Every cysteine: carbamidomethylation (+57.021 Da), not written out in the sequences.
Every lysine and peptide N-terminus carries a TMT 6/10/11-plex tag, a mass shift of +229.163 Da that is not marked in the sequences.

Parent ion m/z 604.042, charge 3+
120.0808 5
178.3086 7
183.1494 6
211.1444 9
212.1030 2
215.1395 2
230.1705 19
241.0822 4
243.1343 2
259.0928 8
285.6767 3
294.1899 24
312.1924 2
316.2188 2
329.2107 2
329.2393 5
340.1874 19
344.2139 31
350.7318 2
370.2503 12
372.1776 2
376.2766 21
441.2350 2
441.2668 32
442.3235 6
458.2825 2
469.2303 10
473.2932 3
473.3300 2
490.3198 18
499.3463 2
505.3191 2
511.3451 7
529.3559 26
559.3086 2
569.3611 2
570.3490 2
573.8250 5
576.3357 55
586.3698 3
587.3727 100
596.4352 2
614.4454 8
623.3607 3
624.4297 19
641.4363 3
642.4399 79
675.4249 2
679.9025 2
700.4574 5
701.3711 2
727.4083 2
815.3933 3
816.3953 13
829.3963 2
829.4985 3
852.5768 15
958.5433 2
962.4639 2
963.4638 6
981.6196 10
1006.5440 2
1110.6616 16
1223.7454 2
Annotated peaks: 376.2766 (y1+); 490.3198 (y2+); 587.3727 (y3+); 294.1899 (y3++); 700.4574 (y4+); 350.7318 (y4++); 829.4985 (y5+); 958.5433 (y6+); 329.2393 (b1+); 442.3235 (b2+); 529.3559 (b3+); 642.4399 (b4+); 852.5768 (b6+); 981.6196 (b7+); 1110.6616 (b8+); 1223.7454 (b9+); 473.2932 (y2-NH3+); 569.3611 (y3-H2O+); 570.3490 (y3-NH3+); 285.6767 (y3-NH3++); 576.3357 (y8-NH3++); 511.3451 (b3-H2O+); 624.4297 (b4-H2O+); 614.4454 (a4+); 183.1494 (int(IP-CO)); 211.1444 (int(IP)); 212.1030 (int(PN)); 215.1395 (int(LE-CO)); 241.0822 (int(EE-H2O)); 243.1343 (int(LE)); 259.0928 (int(EE)); 340.1874 (int(PLE)); 372.1776 (int(LEE)); 469.2303 (int(PLEE)); 230.1705 (whole tag)
Sequences that fit:
- VISIPLEELPNK: confident
Mods: only the fixed ones
Molecular formula: C78[13C]8H146N16[15N]2O23
Cleavages seen: 10 of 11
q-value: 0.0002

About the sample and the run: Sampled organism(s): Arabidopsis thaliana. Sample conditions: strain: Col-4; material: seedlings; genotype: wild type; medium: half-strength Murashige and Skoog, 1% sucrose, agar; fraction: 5. For digestion, trypsin was used. Data were collected with HCD fragmentation on Orbitrap Fusion Lumos.